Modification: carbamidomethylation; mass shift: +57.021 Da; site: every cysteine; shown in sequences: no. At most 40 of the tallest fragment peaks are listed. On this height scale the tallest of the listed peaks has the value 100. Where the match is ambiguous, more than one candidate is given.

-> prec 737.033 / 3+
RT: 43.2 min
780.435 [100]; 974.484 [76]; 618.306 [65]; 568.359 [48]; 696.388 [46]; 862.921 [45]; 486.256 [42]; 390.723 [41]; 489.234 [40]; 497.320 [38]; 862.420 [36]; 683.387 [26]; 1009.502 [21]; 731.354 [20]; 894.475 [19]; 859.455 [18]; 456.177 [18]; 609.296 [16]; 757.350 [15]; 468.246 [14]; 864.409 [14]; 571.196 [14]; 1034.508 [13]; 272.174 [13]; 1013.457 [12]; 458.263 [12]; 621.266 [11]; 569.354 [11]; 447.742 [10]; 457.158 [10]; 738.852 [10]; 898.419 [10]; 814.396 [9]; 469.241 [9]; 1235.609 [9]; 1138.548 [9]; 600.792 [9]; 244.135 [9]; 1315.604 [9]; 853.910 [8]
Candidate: KDELPIYDPEDNPDAPKPR
Estimated probability: 99%
Modifications: none
Molecular formula: C97H149N25O34
Monoisotopic mass: 2208.0699 Da
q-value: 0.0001
Peak assignments:
780.435 [100] [y7]; 974.484 [76] [b8]; 618.306 [65] [y11++]; 568.359 [48] [y5]; 696.388 [46] [b6]; 862.921 [45] [y15++ iso1]; 486.256 [42] [b4]; 390.723 [41] [y7++]; 489.234 [40] [PIYD internal]; 497.320 [38] [y4]; 862.420 [36] [y15++]; 683.387 [26] [y6]; 1009.502 [21] [y9]; 731.354 [20] [p-NH3+++]; 894.475 [19] [y8]; 859.455 [18] [b7]; 456.177 [18] [?]; 609.296 [16] [y11-H2O++]; 757.350 [15] [y13++]; 468.246 [14] [b4-H2O]; 864.409 [14] [?]; 571.196 [14] [?]; 1034.508 [13] [?]; 272.174 [13] [y2]; 1013.457 [12] [?]; 458.263 [12] [a4]; 621.266 [11] [?]; 569.354 [11] [?]; 447.742 [10] [y8++]; 457.158 [10] [DPED internal]; 738.852 [10] [?]; 898.419 [10] [?]; 814.396 [9] [?]; 469.241 [9] [?]; 1235.609 [9] [y11]; 1138.548 [9] [y10]; 600.792 [9] [b10++]; 244.135 [9] [?]; 1315.604 [9] [b11]; 853.910 [8] [y15-NH3++]

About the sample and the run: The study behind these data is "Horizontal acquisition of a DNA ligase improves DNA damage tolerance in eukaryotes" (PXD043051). Organism: Adineta vaga. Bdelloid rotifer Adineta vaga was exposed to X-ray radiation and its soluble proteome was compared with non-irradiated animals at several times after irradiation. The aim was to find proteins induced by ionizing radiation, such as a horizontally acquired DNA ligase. Recorded for this sample: material: whole animal soluble protein extract. Digest: trypsin. Instrument for these spectra: timsTOF Pro.